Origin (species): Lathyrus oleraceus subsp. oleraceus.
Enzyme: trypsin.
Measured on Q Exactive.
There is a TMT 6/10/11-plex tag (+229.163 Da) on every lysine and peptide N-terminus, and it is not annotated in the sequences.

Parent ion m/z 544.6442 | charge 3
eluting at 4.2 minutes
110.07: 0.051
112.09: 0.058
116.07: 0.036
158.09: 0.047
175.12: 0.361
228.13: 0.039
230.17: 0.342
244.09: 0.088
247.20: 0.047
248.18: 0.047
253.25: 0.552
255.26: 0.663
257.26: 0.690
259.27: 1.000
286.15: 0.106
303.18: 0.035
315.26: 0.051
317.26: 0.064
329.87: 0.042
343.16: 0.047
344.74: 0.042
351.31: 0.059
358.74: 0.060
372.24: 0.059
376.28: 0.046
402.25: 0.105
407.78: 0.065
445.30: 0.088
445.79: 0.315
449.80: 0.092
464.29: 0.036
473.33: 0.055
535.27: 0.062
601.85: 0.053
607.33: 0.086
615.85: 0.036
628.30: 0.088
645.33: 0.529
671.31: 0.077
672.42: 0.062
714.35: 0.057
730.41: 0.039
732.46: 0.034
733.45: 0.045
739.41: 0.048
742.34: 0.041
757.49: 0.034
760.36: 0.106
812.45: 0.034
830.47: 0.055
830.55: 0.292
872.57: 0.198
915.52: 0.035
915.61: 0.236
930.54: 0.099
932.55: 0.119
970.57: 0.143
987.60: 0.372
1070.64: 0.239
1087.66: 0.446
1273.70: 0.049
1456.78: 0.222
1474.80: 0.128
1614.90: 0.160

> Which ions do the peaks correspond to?
- 175.12: y1 +R
- 303.18: y2 +Q
- 402.25: y3 +V
- 645.33: y5 +EN
- 760.36: y6 +D
- 615.85: b7^2
- 158.09: y1-NH3
- 286.15: y2-NH3
- 628.30: y5-NH3
- 742.34: y6-H2O
- 970.57: b5-NH3
- 607.33: b7-NH3^2
- 343.16: int ENV
- 112.09: imm(R-NH3)
- 230.17: tag ion

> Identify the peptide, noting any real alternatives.
GDKIDENVQR (0.99)

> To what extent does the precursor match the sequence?
The computed m/z is 544.6421; the error is therefore +3.9 ppm.

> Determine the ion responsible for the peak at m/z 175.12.
What appears at m/z 175.12 is y1, namely the last residue (R), charge 1+.

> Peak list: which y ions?
y1, y2, y3, y5 and y6.